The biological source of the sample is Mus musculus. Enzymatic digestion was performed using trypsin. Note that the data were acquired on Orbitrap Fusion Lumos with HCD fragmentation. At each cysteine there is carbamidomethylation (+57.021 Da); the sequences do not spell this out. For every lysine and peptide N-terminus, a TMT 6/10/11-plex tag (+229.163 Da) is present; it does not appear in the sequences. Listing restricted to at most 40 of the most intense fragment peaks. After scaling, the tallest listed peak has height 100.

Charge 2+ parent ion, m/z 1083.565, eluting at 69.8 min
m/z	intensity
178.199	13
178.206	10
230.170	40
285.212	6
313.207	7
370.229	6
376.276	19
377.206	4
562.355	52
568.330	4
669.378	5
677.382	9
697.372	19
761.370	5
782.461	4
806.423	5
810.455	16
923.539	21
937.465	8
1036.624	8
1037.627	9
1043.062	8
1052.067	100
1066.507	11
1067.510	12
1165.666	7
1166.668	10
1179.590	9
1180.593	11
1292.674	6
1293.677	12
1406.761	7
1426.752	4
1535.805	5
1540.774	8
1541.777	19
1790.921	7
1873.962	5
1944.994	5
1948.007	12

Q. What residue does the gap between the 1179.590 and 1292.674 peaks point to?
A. gap=113.084; residue=leucine or isoleucine (L/I); residue mass=113.084

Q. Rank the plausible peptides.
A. M(ox)GPTELLIEMEDWK (99%)

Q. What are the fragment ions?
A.
- y2, 562.355
- intact tag, 230.170
- b7-CH4SO, 923.539
- y1, 376.276
- b5-CH4SO, 697.372
- b6-CH4SO, 810.455
- y6 M+1, 1067.510
- y6, 1066.507
- y7 M+1, 1180.593
- y7, 1179.590
- b8-CH4SO M+1, 1037.627
- y3, 677.382
- b8-CH4SO, 1036.624
- b12-CH4SO, 1540.774
- y5, 937.465
- b9-CH4SO, 1165.666
- y8, 1292.674
- b2-CH4SO, 370.229
- y4, 806.423
- b5, 761.370
- b1, 377.206
- b4-CH4SO, 568.330

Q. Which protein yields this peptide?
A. Fibrinogen beta chain (Fgb, Q8K0E8), residues 325 to 338.

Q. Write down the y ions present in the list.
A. y1, y2, y3, y4, y5, y6, y7 and y8.